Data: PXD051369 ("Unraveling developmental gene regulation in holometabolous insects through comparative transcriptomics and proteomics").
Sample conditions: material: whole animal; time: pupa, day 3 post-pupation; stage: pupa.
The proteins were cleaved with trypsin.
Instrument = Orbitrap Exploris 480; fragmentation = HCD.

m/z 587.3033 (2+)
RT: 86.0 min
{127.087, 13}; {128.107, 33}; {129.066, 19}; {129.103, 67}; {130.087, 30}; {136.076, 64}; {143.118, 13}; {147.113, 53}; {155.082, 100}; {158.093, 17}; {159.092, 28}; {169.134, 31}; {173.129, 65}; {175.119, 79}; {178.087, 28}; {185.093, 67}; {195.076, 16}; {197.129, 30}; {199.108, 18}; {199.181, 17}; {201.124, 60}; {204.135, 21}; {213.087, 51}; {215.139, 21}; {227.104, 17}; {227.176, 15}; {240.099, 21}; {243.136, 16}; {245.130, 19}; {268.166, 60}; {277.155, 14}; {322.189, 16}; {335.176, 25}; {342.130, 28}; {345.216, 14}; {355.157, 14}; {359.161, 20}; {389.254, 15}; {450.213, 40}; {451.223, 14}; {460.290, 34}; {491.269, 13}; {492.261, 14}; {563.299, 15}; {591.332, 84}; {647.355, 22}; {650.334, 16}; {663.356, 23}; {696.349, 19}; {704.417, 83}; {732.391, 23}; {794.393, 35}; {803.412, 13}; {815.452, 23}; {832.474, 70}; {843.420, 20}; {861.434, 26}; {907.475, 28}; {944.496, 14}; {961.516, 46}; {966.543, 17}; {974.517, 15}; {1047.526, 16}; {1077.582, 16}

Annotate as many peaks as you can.
158.093  y1-NH3
175.119  y1
185.093  a2
195.076  b2-H2O
213.087  b2
342.130  b3
389.254  y3
460.290  y4
591.332  y5
704.417  y6
815.452  y7-NH3
832.474  y7
944.496  y8-NH3
961.516  y8

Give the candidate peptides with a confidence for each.
DPEQLMATLR
Estimated confidence: very high
Alternatives: nothing close

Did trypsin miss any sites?
Zero.

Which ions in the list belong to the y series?
y1, y3, y4, y5, y6, y7 and y8.